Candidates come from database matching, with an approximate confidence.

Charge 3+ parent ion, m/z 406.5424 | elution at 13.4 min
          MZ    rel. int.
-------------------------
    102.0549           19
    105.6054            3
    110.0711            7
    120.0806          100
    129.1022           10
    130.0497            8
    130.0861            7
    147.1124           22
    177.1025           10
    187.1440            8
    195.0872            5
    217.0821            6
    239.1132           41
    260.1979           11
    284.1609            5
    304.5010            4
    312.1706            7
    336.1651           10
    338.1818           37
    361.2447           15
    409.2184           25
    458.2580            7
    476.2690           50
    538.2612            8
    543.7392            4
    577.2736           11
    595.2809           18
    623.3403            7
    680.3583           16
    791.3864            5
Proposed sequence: THVAEGFDTIK
Confidence in the match: firm
Modified residues: none | Formula: C54H84N14O18 | Monoisotopic mass: 1216.6088 Da | Precursor mass error: -2.8 ppm | Share of listed intensity explained: 88% | Protein: Dipeptide epimerase (CPZ25_008125, A0A4P9C774) | Position in protein: 149-159 | Stretches of unproven order: T1-H2
Fragment ions: E immonium 102.0549; H immonium 110.0711; F immonium 120.0806; y1-H2O 129.1022; y1-NH3 130.0861; y1 147.1124; DT internal 217.0821; b2 239.1132; y2 260.1979; y5^2+ 312.1706; b3 338.1818; y3 361.2447; b4 409.2184; y4-H2O 458.2580; y4 476.2690; b5 538.2612; b6-H2O 577.2736; b6 595.2809; y5 623.3403; y6 680.3583; y7-H2O 791.3864

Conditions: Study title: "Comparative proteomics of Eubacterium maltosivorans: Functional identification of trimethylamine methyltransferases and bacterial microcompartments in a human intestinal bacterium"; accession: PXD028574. The material is from Eubacterium maltosivorans. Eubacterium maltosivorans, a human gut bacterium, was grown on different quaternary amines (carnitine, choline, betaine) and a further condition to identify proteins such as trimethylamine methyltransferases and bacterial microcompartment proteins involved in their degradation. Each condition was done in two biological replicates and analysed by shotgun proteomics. Conditions of this sample: material: cells; medium: basal medium with 2.5 g/L peptone and 2.5 g/L yeast extract; treatment: carnitine; dose: 20 mM; time: late exponential phase. Peptides were produced with trypsin as the protease. Recorded with HCD fragmentation (instrument: Orbitrap Exploris 480).